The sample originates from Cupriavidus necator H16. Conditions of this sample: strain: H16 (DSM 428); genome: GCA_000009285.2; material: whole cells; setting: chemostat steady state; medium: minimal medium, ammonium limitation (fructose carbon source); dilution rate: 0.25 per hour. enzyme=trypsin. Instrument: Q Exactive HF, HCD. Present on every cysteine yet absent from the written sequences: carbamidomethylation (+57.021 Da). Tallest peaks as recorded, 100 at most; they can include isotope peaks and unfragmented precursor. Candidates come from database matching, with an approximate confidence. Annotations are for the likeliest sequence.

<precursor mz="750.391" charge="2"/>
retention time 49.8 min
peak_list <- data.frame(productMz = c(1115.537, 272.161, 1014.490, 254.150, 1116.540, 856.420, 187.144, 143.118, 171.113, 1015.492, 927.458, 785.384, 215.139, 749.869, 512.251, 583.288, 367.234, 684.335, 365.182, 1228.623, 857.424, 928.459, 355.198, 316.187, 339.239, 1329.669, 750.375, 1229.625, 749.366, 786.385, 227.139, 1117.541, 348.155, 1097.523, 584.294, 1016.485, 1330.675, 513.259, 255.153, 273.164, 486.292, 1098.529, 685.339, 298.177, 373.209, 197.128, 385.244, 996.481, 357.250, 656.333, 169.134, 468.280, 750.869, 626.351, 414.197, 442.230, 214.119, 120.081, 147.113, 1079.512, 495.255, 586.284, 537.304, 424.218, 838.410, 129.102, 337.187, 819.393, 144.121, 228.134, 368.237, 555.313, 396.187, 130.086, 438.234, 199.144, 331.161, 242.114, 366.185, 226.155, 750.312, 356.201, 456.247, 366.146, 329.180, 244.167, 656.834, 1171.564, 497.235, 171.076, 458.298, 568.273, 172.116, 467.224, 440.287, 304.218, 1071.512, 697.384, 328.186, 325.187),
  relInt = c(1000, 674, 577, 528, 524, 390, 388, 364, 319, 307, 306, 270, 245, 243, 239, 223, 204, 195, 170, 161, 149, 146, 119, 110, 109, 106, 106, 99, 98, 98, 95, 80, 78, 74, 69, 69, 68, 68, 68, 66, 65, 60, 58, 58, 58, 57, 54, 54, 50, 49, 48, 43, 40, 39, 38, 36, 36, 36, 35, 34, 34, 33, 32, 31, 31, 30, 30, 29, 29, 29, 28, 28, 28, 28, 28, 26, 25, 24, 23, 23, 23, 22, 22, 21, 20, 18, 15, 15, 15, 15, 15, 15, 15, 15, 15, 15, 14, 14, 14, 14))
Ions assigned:
120.081 → imm(F)
129.102 → y1-H2O
130.086 → y1-NH3
143.118 → a2
144.121 → a2 13C
147.113 → y1
171.113 → b2
172.116 → b2 13C
187.144 → int. IT-CO
197.128 → int. IT-H2O
215.139 → int. IT
244.167 → a3
254.150 → b3-H2O
255.153 → b3-H2O 13C
272.161 → b3
273.164 → b3 13C
298.177 → int. TIT-H2O
316.187 → int. TIT
331.161 → int. TSAA
348.155 → y2-NH3
357.250 → a4
365.182 → y2
366.146 → int. FW[Dioxidation]
366.185 → y2 13C
367.234 → b4-H2O
368.237 → b4-H2O 13C
373.209 → int. ITSA
385.244 → b4
458.298 → a5
468.280 → b5-H2O
486.292 → b5
512.251 → y3
513.259 → y3 13C
555.313 → b6-H2O
583.288 → y4
584.294 → y4 13C
626.351 → b7-H2O
656.333 → y12-H2O^2
656.834 → y12-H2O^2 13C
684.335 → y5
685.339 → y5 13C
697.384 → b8-H2O
785.384 → y6
786.385 → y6 13C
838.410 → y7-H2O
856.420 → y7
857.424 → y7 13C
927.458 → y8
928.459 → y8 13C
996.481 → y9-H2O
1014.490 → y9
1015.492 → y9 13C
1097.523 → y10-H2O
1098.529 → y10-H2O 13C
1115.537 → y10
1116.540 → y10 13C
1117.541 → y10 13C2
1228.623 → y11
1229.625 → y11 13C
1329.669 → y12
1330.675 → y12 13C
Putative peptide: GITITSAATTAFW[Dioxidation]K
Confidence: 90%
Explained intensity: 85%; Bond coverage: 12 of 13; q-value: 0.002; Organism: Cupriavidus necator; Measured neutral mass: 1498.767 Da